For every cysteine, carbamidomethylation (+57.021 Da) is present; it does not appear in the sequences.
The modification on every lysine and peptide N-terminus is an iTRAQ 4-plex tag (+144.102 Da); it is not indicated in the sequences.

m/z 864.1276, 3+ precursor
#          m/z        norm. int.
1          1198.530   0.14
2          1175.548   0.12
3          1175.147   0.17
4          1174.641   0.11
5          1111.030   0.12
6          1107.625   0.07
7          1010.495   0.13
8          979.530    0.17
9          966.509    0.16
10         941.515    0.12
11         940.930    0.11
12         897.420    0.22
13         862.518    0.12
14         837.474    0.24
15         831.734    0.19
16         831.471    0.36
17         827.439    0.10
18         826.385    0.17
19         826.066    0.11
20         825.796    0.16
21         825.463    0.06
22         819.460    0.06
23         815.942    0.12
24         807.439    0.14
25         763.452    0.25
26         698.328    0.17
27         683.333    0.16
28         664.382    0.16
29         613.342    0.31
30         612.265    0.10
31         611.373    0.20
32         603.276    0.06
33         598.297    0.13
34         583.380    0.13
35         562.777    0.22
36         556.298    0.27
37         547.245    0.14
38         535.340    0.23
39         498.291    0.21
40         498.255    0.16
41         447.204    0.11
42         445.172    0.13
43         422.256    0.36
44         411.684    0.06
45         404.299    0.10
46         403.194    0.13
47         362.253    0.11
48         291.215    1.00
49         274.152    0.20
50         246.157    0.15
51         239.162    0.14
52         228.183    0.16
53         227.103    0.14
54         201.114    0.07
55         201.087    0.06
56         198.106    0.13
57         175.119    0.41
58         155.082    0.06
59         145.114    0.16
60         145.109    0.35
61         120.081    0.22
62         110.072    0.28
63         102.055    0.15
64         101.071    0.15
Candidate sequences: {"RQS(ph)IPEEFKGSTVVELMK": "confident, 99%"}
PTMs: phosphorylation on S3 | Formula: C103[13C]9H189N27[15N]3O35PS | Theoretical neutral mass: 2589.3603 Da | Matched intensity: 42% | Bond coverage: 8 of 17 | Protein match: Glutamate receptor-interacting protein 1 (Grip1, Q925T6) | Protein positions: 41-58 | Taxon: Mus musculus | Neutral mass: 2589.361 Da | Residues the ladder does not order: R1-I4, P5-K9, G10-T12
Assignments: y1 291.215 | y2 422.256 | y3 535.340 | y4 664.382 | y5 763.452 | y6 862.518 | y9 1107.625 | y14^2 941.515 | y12-H2O^2 819.460 | b3-H3PO4 498.291 | b4-H3PO4 611.373 | b6-H3PO4 837.474 | b7-H3PO4 966.509 | b12-H3PO4^2 815.942 | b15-H3PO4^2 979.530 | parent-H3PO4^3 831.471 | Q immonium 101.071 | E immonium 102.055 | F immonium 120.081 | intact tag 145.109

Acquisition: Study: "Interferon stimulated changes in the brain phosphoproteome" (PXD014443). Sample species: Mus musculus. Urea/thiourea lysis, reduction/alkylation, trypsin digestion, 4-plex iTRAQ labelling, phosphopeptide enrichment into single, multi and non-phosphorylated pools, offline HILIC fractionation (10 fractions), DDA on Q Exactive Plus. Conditions of this sample: material: primary astrocytes; extract: singly phosphorylated peptides; fraction: 2. Proteins were proteolysed with trypsin.